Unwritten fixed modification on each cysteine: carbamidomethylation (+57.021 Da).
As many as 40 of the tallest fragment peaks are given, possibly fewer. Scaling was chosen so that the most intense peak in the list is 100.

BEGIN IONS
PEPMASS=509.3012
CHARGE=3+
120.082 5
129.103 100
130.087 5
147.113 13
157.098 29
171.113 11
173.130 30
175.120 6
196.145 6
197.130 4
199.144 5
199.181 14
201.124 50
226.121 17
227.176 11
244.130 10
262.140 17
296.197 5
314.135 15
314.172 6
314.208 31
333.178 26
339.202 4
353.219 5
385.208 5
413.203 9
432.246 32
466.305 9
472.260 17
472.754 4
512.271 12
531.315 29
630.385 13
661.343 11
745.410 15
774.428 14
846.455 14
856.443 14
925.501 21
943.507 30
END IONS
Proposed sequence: GVSLLLPTDVVVADK (prob. 99%)
Modified residues: none
Formula: C69H120N16O22
Precursor error: +3.6 ppm
Bonds covered: 11 of 14
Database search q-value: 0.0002
Protein: Phosphoglycerate kinase 1, chloroplastic (PGK1, Q9LD57)
Position in protein: 337-351
Species: Arabidopsis thaliana
Ions assigned: 129.103 [a2], 201.124 [internal SL], 432.246 [y4], 314.208 [internal SLL], 173.130 [internal SL-CO], 943.507 [y9], 531.315 [y5], 157.098 [b2], 333.178 [y3], 925.501 [y9-H2O], 262.140 [y2], 226.121 [b3-H2O], 472.260 [y9(2+)], 745.410 [y7], 314.135 [internal PTD], 199.181 [internal LL-CO], 846.455 [y8], 147.113 [y1], 630.385 [y6], 512.271 [internal PTDVV], 171.113 [internal VA], 227.176 [internal LL], 244.130 [b3], 413.203 [internal PTDV], 314.172 [internal DVV], 385.208 [internal VVAD], 130.087 [y1-NH3], 199.144 [internal VV], 296.197 [internal SLL-H2O], 339.202 [b4-H2O]

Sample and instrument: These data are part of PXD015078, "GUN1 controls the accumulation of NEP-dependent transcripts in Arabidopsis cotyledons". Derived from Arabidopsis thaliana. Experimental condition: strain: Col-0; genotype: wild type; material: seedlings (cotyledons); treatment: none (no lincomycin); time: 6 days after sowing; extract: soluble protein fraction. Cleavage enzyme: trypsin. Instrument | Q Exactive.